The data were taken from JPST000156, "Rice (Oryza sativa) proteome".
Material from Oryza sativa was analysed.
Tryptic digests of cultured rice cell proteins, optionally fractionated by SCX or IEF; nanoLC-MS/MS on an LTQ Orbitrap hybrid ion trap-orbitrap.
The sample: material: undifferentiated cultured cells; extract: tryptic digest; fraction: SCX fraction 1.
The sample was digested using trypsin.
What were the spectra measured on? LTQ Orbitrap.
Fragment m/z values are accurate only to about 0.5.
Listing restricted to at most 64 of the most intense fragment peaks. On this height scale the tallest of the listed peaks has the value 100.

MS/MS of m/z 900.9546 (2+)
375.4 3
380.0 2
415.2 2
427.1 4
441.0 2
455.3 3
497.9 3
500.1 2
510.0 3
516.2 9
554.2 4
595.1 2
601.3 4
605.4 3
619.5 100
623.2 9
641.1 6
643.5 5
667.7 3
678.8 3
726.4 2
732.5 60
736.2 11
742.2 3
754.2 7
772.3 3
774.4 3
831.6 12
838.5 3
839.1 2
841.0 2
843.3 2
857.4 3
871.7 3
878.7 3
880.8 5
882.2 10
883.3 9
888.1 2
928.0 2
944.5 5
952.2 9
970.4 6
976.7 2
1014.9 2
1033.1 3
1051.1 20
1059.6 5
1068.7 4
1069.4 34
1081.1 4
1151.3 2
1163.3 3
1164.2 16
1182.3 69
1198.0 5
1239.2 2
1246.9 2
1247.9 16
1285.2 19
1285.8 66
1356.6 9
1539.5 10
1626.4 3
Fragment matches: y3 = 375.4, y5 = 619.5, y6 = 732.5, y7 = 831.6, y8 = 944.5, y9 = 1059.6, y11 = 1285.8, y11 2+ = 643.5, y12 = 1356.6, b5 = 516.2, b7 = 742.2, b8 = 857.4, b9 = 970.4, b10 = 1069.4, b11 = 1182.3, b14 = 1539.5, y5-H2O = 601.3, b4-H2O = 427.1, b9-H2O = 952.2
Interpretation: EGEEAPEDLVLPFISR - high, 99%
Elemental formula: C80H125N19O28; Calculated monoisotopic mass: 1799.8941 Da; Precursor error: +0.3 ppm; Matched intensity: 65%; Bond coverage: 9 of 15; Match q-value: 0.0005; From protein: Os12g0573200 protein (Os12g0573200, A3CIN8); Stretches of unproven order: E1-E4, P6-E7, P12-F13, S15-R16